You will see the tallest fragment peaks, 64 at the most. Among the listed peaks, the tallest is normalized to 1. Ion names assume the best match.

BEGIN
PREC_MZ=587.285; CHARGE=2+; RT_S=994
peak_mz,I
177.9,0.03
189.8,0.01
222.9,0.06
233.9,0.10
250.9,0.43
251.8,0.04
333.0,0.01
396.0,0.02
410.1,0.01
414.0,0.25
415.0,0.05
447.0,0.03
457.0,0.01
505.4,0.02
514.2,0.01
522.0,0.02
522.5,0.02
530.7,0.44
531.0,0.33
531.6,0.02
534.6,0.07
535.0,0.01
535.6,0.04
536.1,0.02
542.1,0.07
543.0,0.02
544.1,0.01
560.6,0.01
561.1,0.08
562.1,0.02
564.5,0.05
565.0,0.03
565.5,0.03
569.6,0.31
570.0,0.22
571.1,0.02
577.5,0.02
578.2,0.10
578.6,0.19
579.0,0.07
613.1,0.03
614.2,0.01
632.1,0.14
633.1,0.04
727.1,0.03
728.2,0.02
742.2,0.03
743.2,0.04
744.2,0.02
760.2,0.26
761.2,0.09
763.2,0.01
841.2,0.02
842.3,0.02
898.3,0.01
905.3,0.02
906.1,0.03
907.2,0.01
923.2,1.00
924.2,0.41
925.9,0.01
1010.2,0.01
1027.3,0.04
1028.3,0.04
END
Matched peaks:
333.0,y3
447.0,y4
561.1,y5
632.1,y6
760.2,y7
923.2,y8
530.7,y9²⁺
250.9,b2
414.0,b3
542.1,b4
613.1,b5
727.1,b6
841.2,b7
898.3,b8
1027.3,b9
742.2,y7-H2O
743.2,y7-NH3
905.3,y8-H2O
233.9,b2-NH3
396.0,b3-H2O
222.9,a2
578.2,precursor-H2O²⁺
415.0,b3 M+1
562.1,y5 M+1
633.1,y6 M+1
744.2,y7-NH3 M+1
761.2,y7 M+1
924.2,y8 M+1
Top hit: LHYQANNGEK (prob. 99%)
Modified residues: none; Molecular formula: C50H76N16O17; Monoisotopic mass: 1172.5574 Da; Residues whose order the peaks leave open: none

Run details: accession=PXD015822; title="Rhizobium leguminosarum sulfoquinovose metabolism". Biological source: Rhizobium cf. leguminosarum. Experimental condition: material: whole cell lysate; treatment: sulfoquinovose. The peptides come from proteins digested with trypsin. Fragmentation was carried out by CID, with LTQ Orbitrap Elite as the instrument. Fragment masses are of low resolution, good to about 0.5 m/z.